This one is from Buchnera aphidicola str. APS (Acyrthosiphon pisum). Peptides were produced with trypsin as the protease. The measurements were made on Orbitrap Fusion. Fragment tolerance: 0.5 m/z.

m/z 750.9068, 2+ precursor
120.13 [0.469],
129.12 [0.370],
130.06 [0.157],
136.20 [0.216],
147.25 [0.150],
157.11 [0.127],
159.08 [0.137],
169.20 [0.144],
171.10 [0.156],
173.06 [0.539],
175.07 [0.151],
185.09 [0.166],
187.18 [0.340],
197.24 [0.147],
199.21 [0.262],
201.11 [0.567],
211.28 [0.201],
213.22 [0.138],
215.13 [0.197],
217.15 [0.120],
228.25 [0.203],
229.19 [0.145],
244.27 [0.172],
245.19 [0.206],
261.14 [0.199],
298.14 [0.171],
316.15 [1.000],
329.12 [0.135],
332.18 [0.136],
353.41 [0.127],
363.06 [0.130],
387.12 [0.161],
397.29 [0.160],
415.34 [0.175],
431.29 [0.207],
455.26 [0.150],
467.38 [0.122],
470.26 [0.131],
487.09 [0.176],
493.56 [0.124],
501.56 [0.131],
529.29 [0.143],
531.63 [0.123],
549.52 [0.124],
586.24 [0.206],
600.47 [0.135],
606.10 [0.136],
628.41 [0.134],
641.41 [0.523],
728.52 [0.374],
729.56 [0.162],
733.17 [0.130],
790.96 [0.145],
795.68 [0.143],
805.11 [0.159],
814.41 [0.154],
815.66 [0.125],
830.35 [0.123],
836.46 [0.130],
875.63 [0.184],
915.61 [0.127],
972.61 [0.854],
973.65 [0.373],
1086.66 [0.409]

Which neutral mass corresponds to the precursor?
M = (m/z − 1.00728) × 2 = 1499.799 Da.

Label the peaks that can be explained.
y(1)+ at 147.25, y(2)+ at 261.14, y(4)+ at 431.29, y(6)+ at 641.41, y(7)+ at 728.52, y(8)+ at 875.63, y(9)+ at 972.61, y(10)+ at 1086.66, b(2)+ at 201.11, b(3)+ at 316.15, b(4)+ at 415.34, b(5)+ at 529.29, y(1)-H2O+ at 129.12, b(3)-H2O+ at 298.14, b(4)-H2O+ at 397.29, a(2)+ at 173.06, F immonium at 120.13, y(7)+ isotope at 729.56, y(9)+ isotope at 973.65

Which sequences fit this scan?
{"SLDVNPFSPIGINK": 0.99}

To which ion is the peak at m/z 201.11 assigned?
Peak at m/z 201.11, assigned b(2)+: the first 2 residues (SL), charge 1+.

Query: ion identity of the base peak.
The peak at m/z 316.15 is b(3)+: the first 3 residues (SLD), charge 1+.

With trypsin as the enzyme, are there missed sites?
No missed cleavages.